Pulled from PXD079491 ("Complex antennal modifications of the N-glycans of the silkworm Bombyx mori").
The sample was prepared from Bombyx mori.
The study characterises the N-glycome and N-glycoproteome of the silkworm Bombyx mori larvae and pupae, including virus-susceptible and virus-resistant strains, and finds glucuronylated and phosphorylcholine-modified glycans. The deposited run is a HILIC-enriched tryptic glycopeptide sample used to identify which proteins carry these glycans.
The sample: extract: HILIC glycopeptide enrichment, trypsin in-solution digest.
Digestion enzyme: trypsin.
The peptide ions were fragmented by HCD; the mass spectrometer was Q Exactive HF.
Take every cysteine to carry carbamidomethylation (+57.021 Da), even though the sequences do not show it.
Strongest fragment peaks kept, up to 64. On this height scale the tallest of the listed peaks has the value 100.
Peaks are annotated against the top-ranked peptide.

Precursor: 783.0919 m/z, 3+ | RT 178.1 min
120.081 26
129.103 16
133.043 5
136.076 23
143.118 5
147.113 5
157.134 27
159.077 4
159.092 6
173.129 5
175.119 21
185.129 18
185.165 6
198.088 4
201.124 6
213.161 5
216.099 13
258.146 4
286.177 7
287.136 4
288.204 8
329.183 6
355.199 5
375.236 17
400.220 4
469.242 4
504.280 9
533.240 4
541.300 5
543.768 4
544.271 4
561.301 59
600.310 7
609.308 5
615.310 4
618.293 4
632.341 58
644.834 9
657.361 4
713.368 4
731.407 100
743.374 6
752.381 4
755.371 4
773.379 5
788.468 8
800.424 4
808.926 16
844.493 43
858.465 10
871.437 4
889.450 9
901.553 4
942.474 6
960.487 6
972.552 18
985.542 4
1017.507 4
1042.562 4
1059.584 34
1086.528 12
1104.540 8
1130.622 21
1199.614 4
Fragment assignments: y1 at 175.119 | y2 at 288.204 | y3 at 375.236 | y4 at 504.280 | y5 at 561.301 | y6 at 632.341 | y7 at 731.407 | y8 at 844.493 | y9 at 972.552 | y10 at 1059.584 | y11 at 1130.622 | y18^2 at 858.465 | b2 at 185.129 | b3 at 286.177 | b5 at 533.240 | b9 at 889.450 | b10 at 960.487 | b11 at 1017.507 | b12 at 1104.540 | y5-NH3 at 544.271 | y6-NH3 at 615.310 | y10-NH3 at 1042.562 | y13-NH3^2 at 657.361 | y17-NH3^2 at 800.424 | b4-H2O at 355.199 | b7-H2O at 713.368 | b9-H2O at 871.437 | b10-H2O at 942.474 | b12-H2O at 1086.528 | b13-H2O at 1199.614 | a2 at 157.134 | int(GT) at 159.077 | int(SL-CO) at 173.129 | int(IV-CO) at 185.165 | int(SQ-H2O) at 198.088 | int(SL) at 201.124 | int(IV) at 213.161 | int(SQ) at 216.099 | int(VGT) at 258.146 | int(ASQ) at 287.136 | int(SQI) at 329.183 | int(LASQ) at 400.220 | imm. C(cam) at 133.043
Suggested sequence: AITSCVVGTAGSLASQIVAGESIR (0.99)
Calculated monoisotopic mass: 2346.2213 Da
Error: +13.9 ppm
Intensity explained: 78%
Cleavages seen: 19 of 23
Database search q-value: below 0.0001
Observed mass: 2346.254 Da
Stretches of unproven order: A1-I2, S4-C5, V7-T9